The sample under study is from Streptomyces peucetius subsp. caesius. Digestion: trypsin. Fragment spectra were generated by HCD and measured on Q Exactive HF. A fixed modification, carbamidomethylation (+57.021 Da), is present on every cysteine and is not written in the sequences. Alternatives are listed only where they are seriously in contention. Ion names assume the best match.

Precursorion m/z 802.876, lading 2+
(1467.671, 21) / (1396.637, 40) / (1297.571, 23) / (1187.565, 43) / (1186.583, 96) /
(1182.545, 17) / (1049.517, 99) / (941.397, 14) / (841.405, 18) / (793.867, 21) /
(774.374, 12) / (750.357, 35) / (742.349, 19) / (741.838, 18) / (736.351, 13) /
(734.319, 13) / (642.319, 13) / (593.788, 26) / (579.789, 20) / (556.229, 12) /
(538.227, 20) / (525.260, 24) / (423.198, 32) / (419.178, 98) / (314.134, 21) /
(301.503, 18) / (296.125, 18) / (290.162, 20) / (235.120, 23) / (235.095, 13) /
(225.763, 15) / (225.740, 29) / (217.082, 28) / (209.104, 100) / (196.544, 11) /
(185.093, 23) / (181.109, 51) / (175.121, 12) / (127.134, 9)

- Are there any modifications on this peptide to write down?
  The answer is no.

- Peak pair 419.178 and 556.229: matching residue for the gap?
  The match is histidine (H): gap 137.051, residue mass 137.059.

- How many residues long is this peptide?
  The peptide is 15 residues long.

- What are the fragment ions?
  209.104 is b2 | 1049.517 is b10 | 419.178 is y4 | 1186.583 is b11 | 181.109 is a2 | 1396.637 is y13 | 750.357 is b14^2 | 423.198 is b4 | 217.082 is y2-H2O | 593.788 is b11^2 | 525.260 is b10^2 | 185.093 is PS internal | 235.120 is HP internal | 1297.571 is y12 | 314.134 is PSE internal | 1467.671 is y14 | 793.867 is prec-H2O^2 | 290.162 is b3-H2O | 538.227 is y5-H2O | 741.838 is b14-NH3^2 | 296.125 is PSE-H2O internal | 1182.545 is y11 | 941.397 is y9 | 642.319 is b12^2 | 235.095 is y2 | 556.229 is y5

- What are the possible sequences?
  HAVDQLRGGDHPSES 0.99

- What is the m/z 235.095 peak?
  That's y2 at m/z 235.095, in other words the last 2 residues (ES), charge 1+.